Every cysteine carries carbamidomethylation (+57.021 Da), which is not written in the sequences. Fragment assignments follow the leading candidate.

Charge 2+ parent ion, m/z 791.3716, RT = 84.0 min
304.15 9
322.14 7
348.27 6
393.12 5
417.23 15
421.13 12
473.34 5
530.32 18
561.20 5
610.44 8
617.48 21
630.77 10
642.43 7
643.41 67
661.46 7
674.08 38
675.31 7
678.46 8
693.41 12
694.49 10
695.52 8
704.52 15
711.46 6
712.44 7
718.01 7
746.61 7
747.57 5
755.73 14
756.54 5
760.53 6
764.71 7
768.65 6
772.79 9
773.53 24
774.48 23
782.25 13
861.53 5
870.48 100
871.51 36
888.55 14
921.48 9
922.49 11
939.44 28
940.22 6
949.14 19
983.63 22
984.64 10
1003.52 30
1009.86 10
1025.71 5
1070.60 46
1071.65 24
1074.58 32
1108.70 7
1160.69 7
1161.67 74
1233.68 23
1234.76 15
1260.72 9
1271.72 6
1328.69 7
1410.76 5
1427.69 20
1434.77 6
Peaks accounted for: 417.23 y3, 643.41 y5, 774.48 y6, 888.55 y7, 1003.52 y8, 1074.58 y9, 1161.67 y10, 1260.72 y11, 630.77 y11++, 704.52 y12++, 322.14 b3, 421.13 b4, 939.44 b9, 1328.69 b12, 1427.69 b13, 304.15 b3-H2O, 561.20 b6-H2O, 921.48 b9-H2O, 922.49 b9-NH3, 1410.76 b13-NH3, 393.12 a4, 782.25 precursor-H2O++
Proposed sequence: SSFVSADNMPEYVK(+8) [near certain]
Modified residues: a heavy SILAC label on K14
Elemental formula: C63[13C]6H104N14[15N]2O24S
Mass error: +0.9 ppm
Explained intensity: 41%
Bonds covered: 11 of 13
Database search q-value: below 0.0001
From protein: Monofunctional glycosyltransferase (mgt, A6QI56)
Protein positions: 80-93
Protein's organism: Staphylococcus aureus
Precursor neutral mass: 1580.729 Da

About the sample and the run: Taxon: Staphylococcus aureus subsp. aureus str. Newman. The sample was digested using trypsin. Dissociation method: CID. Fragments were measured at unit resolution, so match them within 0.5 m/z.